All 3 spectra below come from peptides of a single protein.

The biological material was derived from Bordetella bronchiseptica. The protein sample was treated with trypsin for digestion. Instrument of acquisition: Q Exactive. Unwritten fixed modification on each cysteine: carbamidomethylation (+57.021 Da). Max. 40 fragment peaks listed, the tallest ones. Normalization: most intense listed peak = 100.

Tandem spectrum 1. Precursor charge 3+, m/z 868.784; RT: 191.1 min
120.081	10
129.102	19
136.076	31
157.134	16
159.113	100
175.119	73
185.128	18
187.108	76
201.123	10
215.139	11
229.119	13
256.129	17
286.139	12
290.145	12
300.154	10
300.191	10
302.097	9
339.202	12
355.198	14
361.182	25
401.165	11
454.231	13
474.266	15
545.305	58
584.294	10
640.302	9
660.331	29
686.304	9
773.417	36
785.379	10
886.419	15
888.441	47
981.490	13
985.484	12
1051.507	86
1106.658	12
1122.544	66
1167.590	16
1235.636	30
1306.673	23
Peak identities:
175.12 → y(1)
290.15 → y(2)
361.18 → y(3)
474.27 → y(4)
545.31 → y(5)
660.33 → y(6)
773.42 → y(7)
888.44 → y(8)
1051.51 → y(9)
1122.54 → y(10)
1235.64 → y(11)
1306.67 → y(12)
187.11 → b(2)
300.19 → b(3)
886.42 → b(9)
985.48 → b(10)
454.23 → b(5)-H2O
1167.59 → b(12)-H2O
159.11 → a(2)
157.13 → internal LA-CO
185.13 → internal LA
201.12 → internal VT
215.14 → internal TL
229.12 → internal ID
286.14 → internal IDG
300.15 → internal LDA
302.10 → internal DAD
401.17 → internal DGLD
136.08 → Y immonium
Peptide call: SVIDGLDADVVTLALAYDIDAIADR (99%)

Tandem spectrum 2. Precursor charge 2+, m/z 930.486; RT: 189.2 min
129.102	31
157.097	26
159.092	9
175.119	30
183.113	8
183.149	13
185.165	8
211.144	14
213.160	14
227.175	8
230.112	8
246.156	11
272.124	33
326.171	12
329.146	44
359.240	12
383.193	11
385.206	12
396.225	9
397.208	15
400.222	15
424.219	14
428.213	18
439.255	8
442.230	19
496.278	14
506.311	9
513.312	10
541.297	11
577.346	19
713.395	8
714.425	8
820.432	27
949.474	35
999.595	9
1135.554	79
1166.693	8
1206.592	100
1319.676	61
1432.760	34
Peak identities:
175.12 → y(1)
246.16 → y(2)
359.24 → y(3)
506.31 → y(4)
577.35 → y(5)
820.43 → y(7)
949.47 → y(8)
1135.55 → y(9)
1206.59 → y(10)
1319.68 → y(11)
1432.76 → y(12)
157.10 → b(2)
329.15 → b(4)
428.21 → b(5)
541.30 → b(6)
129.10 → a(2)
400.22 → a(5)
185.17 → internal VL-CO
213.16 → internal VL
227.18 → internal LL
272.12 → internal VGD
385.21 → internal GDVL
159.09 → W immonium
Peptide call: GVGDVLLAWENEAFLAR (99%)

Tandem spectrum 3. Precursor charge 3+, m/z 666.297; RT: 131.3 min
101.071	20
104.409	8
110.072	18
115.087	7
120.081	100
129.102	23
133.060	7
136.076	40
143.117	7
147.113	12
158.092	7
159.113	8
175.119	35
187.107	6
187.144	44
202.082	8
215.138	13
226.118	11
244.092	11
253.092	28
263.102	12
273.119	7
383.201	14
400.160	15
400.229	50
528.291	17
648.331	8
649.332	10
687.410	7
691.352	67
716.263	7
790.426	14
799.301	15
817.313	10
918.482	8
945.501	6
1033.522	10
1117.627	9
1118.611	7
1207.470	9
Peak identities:
175.12 → y(1)
400.23 → y(3)
528.29 → y(4)
691.35 → y(5)
790.43 → y(6)
918.48 → y(7)
1033.52 → y(8)
253.09 → b(2)
400.16 → b(3)
716.26 → b(7)
817.31 → b(8)
1207.47 → b(11)
158.09 → y(1)-NH3
383.20 → y(3)-NH3
799.30 → b(8)-H2O
226.12 → internal QP
244.09 → internal DQ
263.10 → internal FD
101.07 → Q immonium
110.07 → H immonium
120.08 → F immonium
136.08 → Y immonium
Peptide call: DHFSDGGTFDQVYQPQR (99%)

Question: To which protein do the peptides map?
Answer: Sulfate-binding protein (sbp, A0ABR4R9Y7).

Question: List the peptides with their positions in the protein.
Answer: SVIDGLDADVVTLALAYDIDAIADR (88-112), GVGDVLLAWENEAFLAR (221-237), DHFSDGGTFDQVYQPQR (334-350).

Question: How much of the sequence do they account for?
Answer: 59 of the 351 residues, or 17%.